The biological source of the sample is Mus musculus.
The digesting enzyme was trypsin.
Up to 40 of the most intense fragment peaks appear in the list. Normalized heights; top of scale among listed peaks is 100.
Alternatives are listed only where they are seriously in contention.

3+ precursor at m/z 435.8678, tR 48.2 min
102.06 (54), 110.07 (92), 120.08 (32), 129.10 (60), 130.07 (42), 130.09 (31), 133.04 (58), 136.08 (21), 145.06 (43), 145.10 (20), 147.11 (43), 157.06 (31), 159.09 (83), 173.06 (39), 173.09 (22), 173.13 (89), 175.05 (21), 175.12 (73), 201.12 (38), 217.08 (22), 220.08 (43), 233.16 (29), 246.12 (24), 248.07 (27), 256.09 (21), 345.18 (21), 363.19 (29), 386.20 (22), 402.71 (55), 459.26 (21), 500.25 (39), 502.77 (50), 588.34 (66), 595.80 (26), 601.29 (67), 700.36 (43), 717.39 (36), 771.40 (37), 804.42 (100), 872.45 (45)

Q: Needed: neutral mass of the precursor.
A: By the relation M = (m/z − 1.00728) × 3, M is 1304.582 Da.

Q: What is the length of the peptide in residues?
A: Length: 11 residues.

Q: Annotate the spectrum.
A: y(1) +K (147.11) | y(3) +ES (363.19) | y(4) +H (500.25) | y(5) +T (601.29) | y(6) +V (700.36) | y(7) +A (771.40) | y(7)++ (386.20) | y(8) +T (872.45) | b(2) +C(+57.02)S (248.07) | y(1)-H2O (129.10) | y(1)-NH3 (130.09) | y(3)-H2O (345.18) | y(3)-H2O++ (173.09) | a(1) (133.04) | a(2) (220.08) | internal VT-CO (173.13) | internal VT (201.12) | internal ES (217.08) | immonium E (102.06) | immonium H (110.07) | immonium W (159.09)

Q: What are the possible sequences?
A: C(+57.02)SWTAVTHESK [confident, 99%]

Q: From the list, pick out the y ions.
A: y1, y3, y4, y5, y6, y7 and y8.

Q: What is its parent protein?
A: Cubilin (Cubn, Q9JLB4), residues 2831 to 2841.

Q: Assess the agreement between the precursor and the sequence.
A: The error is -0.3 ppm relative to the theoretical m/z of 435.8679.

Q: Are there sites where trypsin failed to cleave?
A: Zero missed sites.